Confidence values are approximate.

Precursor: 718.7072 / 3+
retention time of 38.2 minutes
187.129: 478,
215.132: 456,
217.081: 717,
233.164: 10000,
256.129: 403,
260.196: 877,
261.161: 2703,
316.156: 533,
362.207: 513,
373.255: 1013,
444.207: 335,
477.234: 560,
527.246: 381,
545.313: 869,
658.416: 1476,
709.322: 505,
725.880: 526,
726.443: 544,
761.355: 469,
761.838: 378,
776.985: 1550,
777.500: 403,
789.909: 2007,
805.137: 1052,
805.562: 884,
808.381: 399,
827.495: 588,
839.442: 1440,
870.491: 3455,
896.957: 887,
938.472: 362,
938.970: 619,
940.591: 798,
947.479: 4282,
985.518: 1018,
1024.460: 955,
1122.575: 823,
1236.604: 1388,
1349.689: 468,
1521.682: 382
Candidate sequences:
1) FITDVGATINHDPDIGDLLK (secure, 99%)
Mods: none | Chemical formula: C96H152N24O32 | Bonds covered: 10 of 19 | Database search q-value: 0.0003
Assignments:
260.196 → y2
658.416 → y6
870.491 → y8
985.518 → y9
1122.575 → y10
725.880 → y13²⁺
789.909 → y15²⁺
839.442 → y16²⁺
896.957 → y17²⁺
947.479 → y18²⁺
261.161 → b2
362.207 → b3
477.234 → b4
938.472 → y18-H2O²⁺
233.164 → a2
217.081 → int. TD
938.970 → y18-H2O²⁺ iso1

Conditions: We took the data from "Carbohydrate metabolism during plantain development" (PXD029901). Derived from Musa AAB Group. Fruit pulp proteomes of two plantain banana cultivars were followed from bunch emergence to maturity to study starch and sugar synthesis and breakdown. Five plants per cultivar were sampled repeatedly, one fruit per plant, at successive weeks after bunch emergence (6 to 12 weeks analysed by proteomics), combined with metabolite quantification and flux modelling. Sample details: material: fruit pulp; extract: phenol extraction, ammonium acetate precipitation, tryptic digest. Digestion was done with trypsin. Instrument used: Q Exactive.